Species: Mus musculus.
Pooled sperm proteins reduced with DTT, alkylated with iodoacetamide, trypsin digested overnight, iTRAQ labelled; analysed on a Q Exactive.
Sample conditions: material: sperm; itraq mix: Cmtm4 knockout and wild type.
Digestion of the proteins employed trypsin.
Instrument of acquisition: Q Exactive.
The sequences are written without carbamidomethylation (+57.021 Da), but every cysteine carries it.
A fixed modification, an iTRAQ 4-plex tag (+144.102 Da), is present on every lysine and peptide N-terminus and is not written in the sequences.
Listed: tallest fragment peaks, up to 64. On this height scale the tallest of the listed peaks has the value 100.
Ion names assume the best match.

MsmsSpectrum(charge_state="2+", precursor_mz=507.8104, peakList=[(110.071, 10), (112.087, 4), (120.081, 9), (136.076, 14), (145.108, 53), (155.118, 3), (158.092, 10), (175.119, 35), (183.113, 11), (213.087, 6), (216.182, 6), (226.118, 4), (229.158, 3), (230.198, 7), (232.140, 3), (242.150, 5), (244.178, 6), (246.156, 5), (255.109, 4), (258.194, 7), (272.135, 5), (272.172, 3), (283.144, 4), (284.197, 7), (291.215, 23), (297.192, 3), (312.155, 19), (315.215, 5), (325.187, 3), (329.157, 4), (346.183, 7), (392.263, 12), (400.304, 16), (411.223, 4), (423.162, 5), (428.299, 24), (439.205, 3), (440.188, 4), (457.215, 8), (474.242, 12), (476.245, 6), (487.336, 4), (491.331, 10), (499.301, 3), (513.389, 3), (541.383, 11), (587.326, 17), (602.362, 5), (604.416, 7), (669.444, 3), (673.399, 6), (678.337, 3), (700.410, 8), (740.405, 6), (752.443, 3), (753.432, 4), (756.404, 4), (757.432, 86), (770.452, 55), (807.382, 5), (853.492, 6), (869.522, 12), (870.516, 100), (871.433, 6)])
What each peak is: [(175.119, "y1 +R"), (346.183, "y3 +GN"), (474.242, "y4 +Q"), (587.326, "y5 +I"), (700.410, "y6 +L"), (757.432, "y7 +G"), (258.194, "b1 +I"), (315.215, "b2 +G"), (428.299, "b3 +L"), (541.383, "b4 +I"), (669.444, "b5 +Q"), (158.092, "y1-NH3"), (272.135, "y2-NH3"), (329.157, "y3-NH3"), (457.215, "y4-NH3"), (740.405, "y7-NH3"), (230.198, "a1"), (400.304, "a3"), (513.389, "a4"), (499.301, "p-NH3++"), (284.197, "internal GLI"), (112.087, "immonium R-NH3"), (145.108, "whole tag")]
Peptide call: IGLIQGNR, probability 99%
Modified residues: only the fixed ones
Formula: C41[13C]3H79N14[15N]O12
Monoisotopic mass: 1013.6104 Da
Precursor mass error: -4.1 ppm
Matched intensity: 46%
Bonds covered: 6 of 7
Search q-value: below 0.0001
Source protein: ATP-dependent 6-phosphofructokinase, muscle type (Pfkm, P47857)
Position in protein: 425-432
Taxon: Mus musculus
Observed mass: 1013.606 Da